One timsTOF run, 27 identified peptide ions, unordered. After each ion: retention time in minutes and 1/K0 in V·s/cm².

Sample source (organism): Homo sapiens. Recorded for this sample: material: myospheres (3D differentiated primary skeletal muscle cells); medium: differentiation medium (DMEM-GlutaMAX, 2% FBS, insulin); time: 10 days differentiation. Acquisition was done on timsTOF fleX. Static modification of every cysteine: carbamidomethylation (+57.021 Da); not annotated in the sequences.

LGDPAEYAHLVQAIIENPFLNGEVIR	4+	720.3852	42.1	0.960
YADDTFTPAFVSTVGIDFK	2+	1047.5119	40.0	1.196
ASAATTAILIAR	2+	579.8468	24.6	0.937
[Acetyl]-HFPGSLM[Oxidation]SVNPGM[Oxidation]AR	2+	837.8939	22.4	1.008
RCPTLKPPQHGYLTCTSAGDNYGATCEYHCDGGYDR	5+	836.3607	18.1	1.025
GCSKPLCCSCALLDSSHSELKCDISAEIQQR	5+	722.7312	27.3	0.923
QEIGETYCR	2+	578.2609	11.5	0.853
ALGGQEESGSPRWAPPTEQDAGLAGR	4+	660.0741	26.6	0.896
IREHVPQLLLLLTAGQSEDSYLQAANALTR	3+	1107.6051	41.6	1.116
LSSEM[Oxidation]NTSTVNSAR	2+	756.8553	8.1	0.954
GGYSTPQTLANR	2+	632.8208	14.6	0.893
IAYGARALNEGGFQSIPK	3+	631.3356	22.0	0.933
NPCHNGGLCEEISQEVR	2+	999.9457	21.0	1.110
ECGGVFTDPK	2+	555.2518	15.1	0.863
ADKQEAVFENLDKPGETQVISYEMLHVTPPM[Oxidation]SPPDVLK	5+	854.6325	35.3	1.001
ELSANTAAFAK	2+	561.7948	18.1	0.862
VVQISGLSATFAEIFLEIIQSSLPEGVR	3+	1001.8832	42.2	1.171
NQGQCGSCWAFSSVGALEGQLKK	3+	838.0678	33.0	1.081
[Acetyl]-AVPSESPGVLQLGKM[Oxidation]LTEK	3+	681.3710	34.2	0.905
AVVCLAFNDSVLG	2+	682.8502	38.8	0.941
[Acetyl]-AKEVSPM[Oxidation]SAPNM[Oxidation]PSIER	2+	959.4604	15.7	1.107
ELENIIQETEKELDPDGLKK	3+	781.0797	35.4	0.986
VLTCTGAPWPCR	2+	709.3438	23.8	0.960
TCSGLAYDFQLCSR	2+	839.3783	30.0	1.040
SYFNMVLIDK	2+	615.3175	34.0	0.900
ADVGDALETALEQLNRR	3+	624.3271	39.3	0.867
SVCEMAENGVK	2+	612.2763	14.1	0.877